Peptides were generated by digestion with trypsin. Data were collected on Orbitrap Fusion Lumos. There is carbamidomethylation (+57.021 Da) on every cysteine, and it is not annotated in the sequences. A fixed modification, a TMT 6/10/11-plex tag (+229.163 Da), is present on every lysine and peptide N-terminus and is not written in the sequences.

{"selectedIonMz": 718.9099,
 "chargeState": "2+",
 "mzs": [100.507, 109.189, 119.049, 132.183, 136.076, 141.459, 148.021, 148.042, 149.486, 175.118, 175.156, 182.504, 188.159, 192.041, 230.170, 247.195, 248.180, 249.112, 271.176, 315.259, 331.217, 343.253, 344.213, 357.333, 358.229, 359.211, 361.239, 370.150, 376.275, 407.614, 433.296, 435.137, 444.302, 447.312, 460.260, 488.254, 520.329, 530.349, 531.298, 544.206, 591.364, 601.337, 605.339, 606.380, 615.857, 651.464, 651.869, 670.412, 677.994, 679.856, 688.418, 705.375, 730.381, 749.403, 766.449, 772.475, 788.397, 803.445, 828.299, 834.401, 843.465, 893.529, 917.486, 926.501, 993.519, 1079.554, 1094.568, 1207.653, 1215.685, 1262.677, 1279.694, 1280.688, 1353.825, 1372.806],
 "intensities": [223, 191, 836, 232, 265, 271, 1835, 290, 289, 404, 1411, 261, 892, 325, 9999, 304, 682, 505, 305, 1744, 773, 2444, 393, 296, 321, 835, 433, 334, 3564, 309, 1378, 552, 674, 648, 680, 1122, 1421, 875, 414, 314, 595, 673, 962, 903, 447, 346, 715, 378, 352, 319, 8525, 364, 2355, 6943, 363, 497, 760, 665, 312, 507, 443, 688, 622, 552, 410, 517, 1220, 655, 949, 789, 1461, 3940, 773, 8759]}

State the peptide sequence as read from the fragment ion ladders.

Precursor: m/z 718.9099; charge: 2+; neutral mass: 1435.805 Da.

y series, read from the C-terminus, beginning at water plus a proton (19.018):
y1 376.275: +357.257 = K(+229.16)
y2 433.296: +57.021 = G
y3 520.329: +87.033 = S
y4 591.364: +71.035 = A
y5 688.418: +97.054 = P
y6 803.445: +115.027 = D
y7 993.519: +190.074 = W(+3.99)
y8 1094.568: +101.049 = T
Last y ion to whole peptide (MH+): 342.24 = L/I with the terminal +229.16

Beginning at a proton (1.007), read the b ions from the N-terminus:
b1 343.253: +342.246 = L/I with the terminal +229.16
b2 444.302: +101.049 = T
b 749.403: +305.101 = a stretch that the mass alone does not identify
b 917.486: +168.083 = maybe A + P; order not shown
Taking water and the last b ion from MH+ leaves 501.32 = a stretch that the mass alone does not identify

The peptide assignment is LTW(+3.99)DPASGK, for which the calculated mass is 1435.808 Da. These steps cannot tell L from I.

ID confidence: very likely, 90%
Fragment annotation:
  376.275 y1 +K
  433.296 y2 +G
  520.329 y3 +S
  591.364 y4 +A
  688.418 y5 +P
  803.445 y6 +D
  993.519 y7 +W(+3.99)
  1094.568 y8 +T
  343.253 b1 +L
  444.302 b2 +T
  749.403 b4 +W(+3.99)D
  917.486 b6 +PA
  670.412 y5-H2O
  488.254 y7-H2O²⁺
  315.259 a1
  606.380 a3
  230.170 tag ion